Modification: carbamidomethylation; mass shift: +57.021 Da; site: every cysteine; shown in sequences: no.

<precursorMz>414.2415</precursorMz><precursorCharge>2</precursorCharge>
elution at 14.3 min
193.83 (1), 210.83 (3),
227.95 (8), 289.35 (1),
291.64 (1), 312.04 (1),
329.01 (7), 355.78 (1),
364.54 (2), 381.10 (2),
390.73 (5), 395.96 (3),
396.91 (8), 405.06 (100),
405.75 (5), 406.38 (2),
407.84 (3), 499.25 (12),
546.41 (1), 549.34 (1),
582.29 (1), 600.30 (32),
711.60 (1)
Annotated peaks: y4 (499.25); y5 (600.30); b2 (227.95); b3 (329.01); b2-NH3 (210.83); parent-H2O^2+ (405.06)
Peptide: VQTPLNR
ID confidence: very high, 98%
Other possibilities: none close
PTMs: none | Formula: C35H62N12O11 | Precursor error: +2.8 ppm | Backbone bonds with an ion: 2 of 6 | Species: Akkermansia muciniphila | Residues whose order the peaks leave open: V1-Q2, P4-R7

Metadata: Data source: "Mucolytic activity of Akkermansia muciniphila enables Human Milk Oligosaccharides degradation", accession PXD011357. Origin (species): Akkermansia muciniphila ATCC BAA-835. The sample: strain: Muc T (ATCC BAA-835); material: cells; genotype: wild type; medium: basal medium with 0.5% purified mucin; time: 15 h. Proteins were digested with trypsin. Mass spectrometer LTQ Orbitrap, fragmentation CID. Fragment m/z values are accurate only to about 0.5.